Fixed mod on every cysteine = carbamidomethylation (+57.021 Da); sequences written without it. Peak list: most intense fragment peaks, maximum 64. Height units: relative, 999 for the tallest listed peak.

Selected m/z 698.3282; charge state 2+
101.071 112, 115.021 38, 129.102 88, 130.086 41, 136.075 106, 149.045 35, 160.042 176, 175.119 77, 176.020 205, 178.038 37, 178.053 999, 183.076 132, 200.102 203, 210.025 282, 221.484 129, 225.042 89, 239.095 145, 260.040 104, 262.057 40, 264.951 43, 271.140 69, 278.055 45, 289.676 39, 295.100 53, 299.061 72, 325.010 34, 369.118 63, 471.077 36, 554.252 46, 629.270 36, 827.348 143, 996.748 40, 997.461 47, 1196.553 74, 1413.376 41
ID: AQAQGISADSYER
Confidence in the match: high, 99%
Modifications: none
Matched intensity: 26%
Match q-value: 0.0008
Precursor neutral mass: 1394.642 Da
Fragment assignments:
175.119	y1 +R
554.252	y4 +SYE
827.348	y7 +SAD
997.461	y9 +GI
1196.553	y11 +AQ
200.102	b2 +AQ
271.140	b3 +A
183.076	b2-NH3
101.071	immonium Q
136.075	immonium Y

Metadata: Proteins were subjected to digestion with trypsin. The instrument used was Orbitrap Fusion. Fragments with a clear isotope pattern were recalculated as singly charged ions.